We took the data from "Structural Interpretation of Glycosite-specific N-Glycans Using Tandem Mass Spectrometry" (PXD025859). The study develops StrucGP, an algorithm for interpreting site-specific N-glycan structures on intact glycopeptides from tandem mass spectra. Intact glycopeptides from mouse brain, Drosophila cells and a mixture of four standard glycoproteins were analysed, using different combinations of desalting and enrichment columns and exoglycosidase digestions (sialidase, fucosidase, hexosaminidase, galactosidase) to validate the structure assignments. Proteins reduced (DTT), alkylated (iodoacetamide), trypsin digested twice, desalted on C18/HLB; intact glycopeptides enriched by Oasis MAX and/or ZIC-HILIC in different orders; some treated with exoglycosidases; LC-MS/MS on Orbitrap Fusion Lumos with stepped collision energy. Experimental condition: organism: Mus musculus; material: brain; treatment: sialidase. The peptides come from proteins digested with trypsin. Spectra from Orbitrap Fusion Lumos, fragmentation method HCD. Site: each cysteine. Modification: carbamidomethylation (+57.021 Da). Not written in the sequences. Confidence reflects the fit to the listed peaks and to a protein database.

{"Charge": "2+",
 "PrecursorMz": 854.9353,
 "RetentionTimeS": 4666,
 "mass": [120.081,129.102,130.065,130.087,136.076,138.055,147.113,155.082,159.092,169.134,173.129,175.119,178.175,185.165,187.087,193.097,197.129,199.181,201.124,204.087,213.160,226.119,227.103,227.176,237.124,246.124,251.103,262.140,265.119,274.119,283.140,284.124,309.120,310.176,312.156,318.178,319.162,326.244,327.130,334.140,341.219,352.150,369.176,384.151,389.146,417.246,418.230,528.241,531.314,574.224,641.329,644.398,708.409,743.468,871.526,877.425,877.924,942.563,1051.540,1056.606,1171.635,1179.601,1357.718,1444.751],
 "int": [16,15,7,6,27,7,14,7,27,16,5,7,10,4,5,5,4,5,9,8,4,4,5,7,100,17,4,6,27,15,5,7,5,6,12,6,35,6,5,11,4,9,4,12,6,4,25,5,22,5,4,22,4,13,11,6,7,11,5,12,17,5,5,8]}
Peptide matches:
* TYSWDNAQVILVGN(deam)K - uncertain
* TYSWDNAQVLLVGN(deam)K - uncertain
Leucine and isoleucine cannot be told apart here.
Fragment matches for the first candidate: 237.124 -> a_2, 319.162 -> y_3, 136.076 -> Imm-Y, 159.092 -> Imm-W, 265.119 -> b_2, 418.230 -> y_4, 644.398 -> y_6, 531.314 -> y_5, 246.124 -> SW-28 internal, 1171.635 -> y_11, 129.102 -> y_1-18, 274.119 -> SW internal, 147.113 -> y_1, 743.468 -> y_7, 1056.606 -> y_10, 871.526 -> y_8, 334.140 -> b_3-18, 942.563 -> y_9, 352.150 -> b_3, 1444.751 -> y_13, 227.176 -> IL internal, 130.087 -> y_1-17, 389.146 -> SWD internal, 262.140 -> y_2, 326.244 -> VIL internal, 1357.718 -> y_12, 199.181 -> IL-28 internal, 341.219 -> QVI internal, 185.165 -> VI-28 internal, 251.103 -> YS internal, 213.160 -> VI internal